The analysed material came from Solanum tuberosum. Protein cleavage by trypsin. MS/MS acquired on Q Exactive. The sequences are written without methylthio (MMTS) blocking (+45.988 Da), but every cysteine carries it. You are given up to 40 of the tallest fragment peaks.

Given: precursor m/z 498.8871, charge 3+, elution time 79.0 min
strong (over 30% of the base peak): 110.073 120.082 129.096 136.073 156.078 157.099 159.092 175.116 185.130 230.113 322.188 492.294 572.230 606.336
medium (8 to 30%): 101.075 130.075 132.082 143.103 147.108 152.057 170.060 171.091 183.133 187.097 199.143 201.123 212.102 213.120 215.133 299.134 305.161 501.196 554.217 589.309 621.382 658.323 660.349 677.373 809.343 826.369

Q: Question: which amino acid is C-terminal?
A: R, arginine.

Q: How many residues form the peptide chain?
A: Its length is 14 residues.

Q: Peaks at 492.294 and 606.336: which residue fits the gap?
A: The gap comes to 114.042. The residue that fits is asparagine (N), residue mass 114.043.

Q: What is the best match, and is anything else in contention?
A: {"SPNSDAPCANGIFR": 0.99}

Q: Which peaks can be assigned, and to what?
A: Imm-F (120.082), b6 (572.230), a2 (157.099), y5 (606.336), y1 (175.116), y4 (492.294), y2 (322.188), y6 (677.373), y6-NH3 (660.349), b6-H2O (554.217), y2-NH3 (305.161), y7-NH3 (809.343), y5-NH3 (589.309), b5 (501.196), b3 (299.134), y7 (826.369)

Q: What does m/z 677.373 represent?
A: The identity of the m/z 677.373 peak is y6: the last 6 residues (ANGIFR), charge 1+.

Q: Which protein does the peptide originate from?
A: Serine protease inhibitor 2 (P58515), residues 41 to 54 (shared; other genes: 12).

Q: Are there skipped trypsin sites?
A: Zero missed sites.

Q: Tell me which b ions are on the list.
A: b3, b5 and b6.